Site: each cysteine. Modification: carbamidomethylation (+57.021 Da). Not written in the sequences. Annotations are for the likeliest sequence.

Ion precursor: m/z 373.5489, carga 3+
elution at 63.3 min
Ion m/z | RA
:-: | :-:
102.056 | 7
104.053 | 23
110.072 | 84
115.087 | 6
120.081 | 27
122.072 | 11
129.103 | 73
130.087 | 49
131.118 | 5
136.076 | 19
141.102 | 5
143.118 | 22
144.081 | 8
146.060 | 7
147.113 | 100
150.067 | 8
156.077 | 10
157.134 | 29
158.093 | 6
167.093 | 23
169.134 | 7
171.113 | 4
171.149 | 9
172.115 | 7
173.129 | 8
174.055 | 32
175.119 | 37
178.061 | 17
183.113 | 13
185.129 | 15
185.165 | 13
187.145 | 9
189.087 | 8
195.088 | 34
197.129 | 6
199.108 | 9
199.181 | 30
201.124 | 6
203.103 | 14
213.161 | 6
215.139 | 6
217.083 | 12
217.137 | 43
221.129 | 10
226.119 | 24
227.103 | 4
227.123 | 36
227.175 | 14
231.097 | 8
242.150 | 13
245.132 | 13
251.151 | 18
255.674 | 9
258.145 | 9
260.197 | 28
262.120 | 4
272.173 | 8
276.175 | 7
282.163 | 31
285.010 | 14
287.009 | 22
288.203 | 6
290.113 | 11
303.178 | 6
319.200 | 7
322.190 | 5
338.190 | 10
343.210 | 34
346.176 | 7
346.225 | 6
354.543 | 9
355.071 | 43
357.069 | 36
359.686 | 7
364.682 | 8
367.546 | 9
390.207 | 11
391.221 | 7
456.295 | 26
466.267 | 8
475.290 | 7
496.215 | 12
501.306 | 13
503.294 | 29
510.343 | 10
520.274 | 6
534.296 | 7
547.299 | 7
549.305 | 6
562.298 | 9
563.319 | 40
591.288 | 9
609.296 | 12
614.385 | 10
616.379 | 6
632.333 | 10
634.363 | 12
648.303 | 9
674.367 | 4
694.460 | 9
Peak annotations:
y1 147.11
imm. H 110.07
y1-H2O 129.10
y1-NH3 130.09
b2 195.09
y2 260.20
a2 167.09
b5 496.22
b6 609.30
y4 510.34
y4^2 255.67
b6-H2O 591.29
y9^3 354.54
precursor-H2O^3 367.55
y3^2 187.15
y6 694.46
b7-H2O^2 364.68
imm. E 102.06
ALH internal 322.19
Peptide call: GHTEALHLLK
Est. probability: 0.99
Molecular formula: C50H83N15O14
Precursor error: +0.4 ppm
Share of listed intensity explained: 31%
Protein: Tripartite motif containing 62 (ERMAP, A0A8V0Z4D1)
Location: 277-286
Taxon: Gallus gallus
Precursor neutral mass: 1117.625 Da

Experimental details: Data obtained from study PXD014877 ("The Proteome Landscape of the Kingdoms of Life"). The sample: organism: Gallus gallus; fraction: high-pH fraction 7. Protein digestion was performed with trypsin. Recorded with HCD fragmentation (instrument: Q Exactive).